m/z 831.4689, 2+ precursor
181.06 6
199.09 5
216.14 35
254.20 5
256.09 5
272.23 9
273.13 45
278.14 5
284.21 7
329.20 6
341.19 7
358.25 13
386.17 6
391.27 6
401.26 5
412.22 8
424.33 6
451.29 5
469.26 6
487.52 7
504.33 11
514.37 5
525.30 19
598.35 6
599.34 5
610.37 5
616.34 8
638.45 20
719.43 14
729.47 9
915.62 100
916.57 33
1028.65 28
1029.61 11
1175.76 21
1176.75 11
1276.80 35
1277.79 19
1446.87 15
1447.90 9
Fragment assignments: 278.14 -> y2 | 391.27 -> y3 | 504.33 -> y4 | 719.43 -> y6 | 915.62 -> y8 | 1028.65 -> y9 | 1175.76 -> y10 | 1276.80 -> y11 | 1446.87 -> y13 | 216.14 -> b2 | 273.13 -> b3 | 386.17 -> b4 | 199.09 -> b2-17 | 256.09 -> b3-17 | 469.26 -> b5-18 | 616.34 -> b6-18 | 729.47 -> b7-18 | 358.25 -> a4 | 916.57 -> y8 M+1 | 1029.61 -> y9 M+1 | 1176.75 -> y10 M+1 | 1277.79 -> y11 M+1 | 1447.90 -> y13 M+1
Best hit: SQGLTFLPVSQLIMK
Estimated confidence: high
Formula: C76H128N18O21S
Theoretical neutral mass: 1660.9222 Da
Backbone bonds with an ion: 10 of 14
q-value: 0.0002
Protein's organism: Ruminiclostridium cellulolyticum
Residues the ladder does not order: S1-Q2, P8-V9, S10-Q11, M14-K15

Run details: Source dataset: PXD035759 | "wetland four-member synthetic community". Recorded for this sample: organism: Ruminiclostridium cellulolyticum + Desulfovibrio vulgaris + Methanospirillum hungatei + Methanosaeta concilii; strain: H10 + Hildenborough + JF-1 + GP6; material: cells (quad-culture cell pellet); medium: modified VM medium with 10 g/L cellulose. Digestion enzyme: trypsin. The measurements used LTQ Orbitrap Elite as the mass spectrometer and HCD for fragmentation. Fragment m/z values are accurate only to about 0.5.